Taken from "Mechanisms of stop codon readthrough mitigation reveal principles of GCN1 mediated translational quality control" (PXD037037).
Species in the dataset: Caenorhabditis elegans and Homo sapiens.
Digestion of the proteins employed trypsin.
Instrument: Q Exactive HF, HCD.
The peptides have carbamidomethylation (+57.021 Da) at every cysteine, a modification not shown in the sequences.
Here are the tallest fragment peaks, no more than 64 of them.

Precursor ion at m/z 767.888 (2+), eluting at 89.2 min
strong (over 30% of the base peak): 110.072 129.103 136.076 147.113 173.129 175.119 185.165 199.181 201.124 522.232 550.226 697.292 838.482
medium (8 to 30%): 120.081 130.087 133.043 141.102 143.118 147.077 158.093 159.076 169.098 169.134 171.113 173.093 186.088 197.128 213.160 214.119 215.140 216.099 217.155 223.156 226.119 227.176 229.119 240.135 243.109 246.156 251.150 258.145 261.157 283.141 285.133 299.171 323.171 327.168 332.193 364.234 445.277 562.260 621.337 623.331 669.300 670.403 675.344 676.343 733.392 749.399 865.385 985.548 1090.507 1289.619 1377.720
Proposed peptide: [-17.0265]-QATEHFAPPQLGQK [very likely]
Elemental formula: C69H103N19O21
Calculated mass: 1533.7576 Da
From protein: Large ribosomal subunit protein uL29m (mrpl-47, Q2L6V2)
Order taken from the database: Q1-H5, A7-P8, P9-Q10, G12-Q13
Ions assigned: 110.072 imm(H), 120.081 imm(F), 129.103 y1-18, 130.087 y1-17, 147.113 y1, 258.145 y2-17, 299.171 int QLG, 323.171 int PPQ, 332.193 y3, 445.277 y4, 522.232 a5, 550.226 b5, 621.337 int PPQLGQ, 669.300 a6, 697.292 b6, 838.482 y8, 865.385 b8, 985.548 y9, 1090.507 b10